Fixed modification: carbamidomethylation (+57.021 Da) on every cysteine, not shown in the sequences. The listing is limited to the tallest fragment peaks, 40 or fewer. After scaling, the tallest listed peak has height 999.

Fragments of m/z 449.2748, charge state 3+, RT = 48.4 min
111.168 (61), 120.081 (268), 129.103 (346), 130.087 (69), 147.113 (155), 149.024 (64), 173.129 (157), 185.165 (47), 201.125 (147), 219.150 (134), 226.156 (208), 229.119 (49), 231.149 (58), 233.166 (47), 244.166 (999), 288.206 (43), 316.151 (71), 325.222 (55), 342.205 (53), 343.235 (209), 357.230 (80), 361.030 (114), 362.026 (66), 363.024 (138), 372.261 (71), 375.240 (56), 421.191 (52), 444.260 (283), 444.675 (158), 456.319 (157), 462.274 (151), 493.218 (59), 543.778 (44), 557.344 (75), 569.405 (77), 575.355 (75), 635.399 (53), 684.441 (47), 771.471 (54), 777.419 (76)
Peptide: KFVSISDLLVPK (confidence 99%)
Modifications: none
Theoretical neutral mass: 1344.8017 Da
Protein match: Rab GDP dissociation inhibitor beta (GDI2, P50395)
Taxon: Homo sapiens
Measured neutral mass: 1344.803 Da
Annotation: {"immonium F": 120.081, "y1-H2O": 129.103, "y1-NH3": 130.087, "y1": 147.113, "internal-SI-CO": 173.129, "internal-SI": 201.125, "y2-H2O": 226.156, "internal-DL": 229.119, "y2": 244.166, "internal-ISD": 316.151, "y3-H2O": 325.222, "internal-DLL": 342.205, "y3": 343.235, "b3-H2O": 357.230, "b3": 375.240, "b4-H2O": 444.260, "y4": 456.319, "b4": 462.274, "b5-H2O": 557.344, "y5": 569.405, "b5": 575.355, "y7": 771.471, "b7": 777.419}

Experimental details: The sample was obtained from Homo sapiens. Fragmentation was carried out by HCD.